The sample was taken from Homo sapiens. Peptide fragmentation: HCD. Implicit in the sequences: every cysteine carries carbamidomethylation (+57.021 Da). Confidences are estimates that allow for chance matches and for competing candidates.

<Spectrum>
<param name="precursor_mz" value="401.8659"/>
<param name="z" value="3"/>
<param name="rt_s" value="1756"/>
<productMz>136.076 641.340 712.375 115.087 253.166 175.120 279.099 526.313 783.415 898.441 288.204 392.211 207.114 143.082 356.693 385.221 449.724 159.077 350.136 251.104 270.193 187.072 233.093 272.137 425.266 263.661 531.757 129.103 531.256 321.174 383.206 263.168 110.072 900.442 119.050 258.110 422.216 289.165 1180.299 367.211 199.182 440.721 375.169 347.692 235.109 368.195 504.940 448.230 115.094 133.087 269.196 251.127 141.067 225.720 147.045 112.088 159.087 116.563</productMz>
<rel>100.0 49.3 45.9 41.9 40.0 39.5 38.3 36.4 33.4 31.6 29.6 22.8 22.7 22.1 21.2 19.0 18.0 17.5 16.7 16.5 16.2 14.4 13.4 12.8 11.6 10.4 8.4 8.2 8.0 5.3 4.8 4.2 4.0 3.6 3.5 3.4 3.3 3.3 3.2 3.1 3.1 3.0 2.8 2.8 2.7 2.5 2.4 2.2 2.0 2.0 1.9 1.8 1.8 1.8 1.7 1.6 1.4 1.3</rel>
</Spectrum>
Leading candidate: AAYDAADTHLR
How sure: very high, 99%
Competing matches: nothing close
Mods: none; Monoisotopic mass: 1202.5680 Da; Mass error: +6.5 ppm; Backbone bonds with an ion: 9 of 10; Protein's organism: Homo sapiens; Measured neutral mass: 1202.576 Da
Fragment ions:
175.120 → y1
288.204 → y2
425.266 → y3
526.313 → y4
263.661 → y4^2
641.340 → y5
321.174 → y5^2
712.375 → y6
356.693 → y6^2
783.415 → y7
392.211 → y7^2
898.441 → y8
449.724 → y8^2
531.256 → y9^2
143.082 → b2
270.193 → y2-H2O
383.206 → y7-H2O^2
440.721 → y8-H2O^2
115.087 → a2
159.077 → internal DA-CO
187.072 → internal DA
207.114 → internal AY-CO
235.109 → internal AY
251.104 → internal YD-CO
258.110 → internal DAA
279.099 → internal YD
350.136 → internal AYD
110.072 → imm H
112.088 → imm R-NH3
136.076 → imm Y
531.757 → y9^2 isotope